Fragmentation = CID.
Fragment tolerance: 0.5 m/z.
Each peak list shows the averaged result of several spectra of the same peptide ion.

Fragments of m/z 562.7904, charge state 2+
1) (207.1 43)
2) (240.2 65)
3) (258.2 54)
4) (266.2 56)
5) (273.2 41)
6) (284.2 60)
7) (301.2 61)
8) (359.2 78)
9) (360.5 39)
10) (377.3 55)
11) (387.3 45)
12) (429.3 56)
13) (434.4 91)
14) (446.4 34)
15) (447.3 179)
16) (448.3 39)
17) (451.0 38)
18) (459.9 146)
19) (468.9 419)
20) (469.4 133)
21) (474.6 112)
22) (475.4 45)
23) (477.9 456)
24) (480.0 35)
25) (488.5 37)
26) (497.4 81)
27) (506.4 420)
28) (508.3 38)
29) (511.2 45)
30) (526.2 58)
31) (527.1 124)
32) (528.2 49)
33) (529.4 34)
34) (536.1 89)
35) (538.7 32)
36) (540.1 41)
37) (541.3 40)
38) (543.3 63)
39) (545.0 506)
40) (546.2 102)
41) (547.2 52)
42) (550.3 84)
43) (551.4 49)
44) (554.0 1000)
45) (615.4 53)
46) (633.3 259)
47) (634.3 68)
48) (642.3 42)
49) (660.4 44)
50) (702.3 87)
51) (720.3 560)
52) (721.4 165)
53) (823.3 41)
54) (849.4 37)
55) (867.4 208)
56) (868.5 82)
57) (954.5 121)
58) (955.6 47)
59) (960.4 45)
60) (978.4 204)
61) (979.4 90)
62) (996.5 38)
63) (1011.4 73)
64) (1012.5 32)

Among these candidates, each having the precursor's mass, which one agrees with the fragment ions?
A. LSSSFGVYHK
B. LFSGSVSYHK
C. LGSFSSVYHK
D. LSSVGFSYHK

C.

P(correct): 99%
Explained peaks: 240.2 b_3-H2O | 258.2 b_3 | 266.2 y_2-H2O | 284.2 y_2 | 387.3 b_4-H2O | 434.4 y_7^2 | 447.3 y_3 | 448.3 y_3 isotope | 468.9 y_8-H2O^2 | 477.9 y_8^2 | 497.4 y_9-H2O^2 | 506.4 y_9^2 | 554.0 precursor-H2O^2 | 633.3 y_5 | 634.3 y_5 isotope | 660.4 b_7-H2O | 702.3 y_6-H2O | 720.3 y_6 | 721.4 y_6 isotope | 823.3 b_8-H2O | 849.4 y_7-H2O | 867.4 y_7 | 868.5 y_7 isotope | 954.5 y_8 | 955.6 y_8 isotope | 960.4 b_9-H2O | 978.4 b_9 | 979.4 b_9 isotope | 1011.4 y_9 | 1012.5 y_9 isotope